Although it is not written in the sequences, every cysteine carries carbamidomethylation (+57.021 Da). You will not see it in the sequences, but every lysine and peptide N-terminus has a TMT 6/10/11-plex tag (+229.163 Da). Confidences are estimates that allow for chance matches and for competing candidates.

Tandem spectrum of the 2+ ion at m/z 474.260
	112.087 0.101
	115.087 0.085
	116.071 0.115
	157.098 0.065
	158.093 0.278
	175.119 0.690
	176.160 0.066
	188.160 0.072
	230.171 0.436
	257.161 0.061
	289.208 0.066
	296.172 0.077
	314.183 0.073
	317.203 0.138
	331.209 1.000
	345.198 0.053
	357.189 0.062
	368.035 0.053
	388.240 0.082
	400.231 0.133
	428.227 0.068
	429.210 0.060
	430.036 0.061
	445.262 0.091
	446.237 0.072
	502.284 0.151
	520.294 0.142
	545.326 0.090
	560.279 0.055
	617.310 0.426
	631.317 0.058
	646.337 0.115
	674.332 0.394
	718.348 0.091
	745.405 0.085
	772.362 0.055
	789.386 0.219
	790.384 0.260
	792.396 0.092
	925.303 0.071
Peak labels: [(175.119, "y1 +R"), (331.209, "y3 +GV"), (446.237, "y4 +N(+0.98)"), (560.279, "y6 +GG"), (631.317, "y7 +A"), (317.203, "b1 +S"), (388.240, "b2 +A"), (445.262, "b3 +G"), (502.284, "b4 +G"), (617.310, "b5 +N(+0.98)"), (674.332, "b6 +G"), (158.093, "y1-NH3"), (257.161, "y2-NH3"), (314.183, "y3-NH3"), (428.227, "y4-H2O"), (429.210, "y4-NH3"), (289.208, "a1"), (646.337, "a6"), (157.098, "internal GV"), (112.087, "immonium R-NH3"), (230.171, "whole tag")]
Putative peptide: SAGGN(+0.98)GVR - 99%
PTMs: deamidation on N5; Molecular formula: C35[13C]4H67N12[15N]O14; Explained intensity: 70%; Bonds covered: 7 of 7; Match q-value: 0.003; Measured neutral mass: 946.505 Da

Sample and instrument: The sample originates from Saccharomyces cerevisiae. Sample details: strain: BY4743 (diploid); material: isolated nuclei. Cleavage enzyme: trypsin. Mass spectrometer: Q Exactive.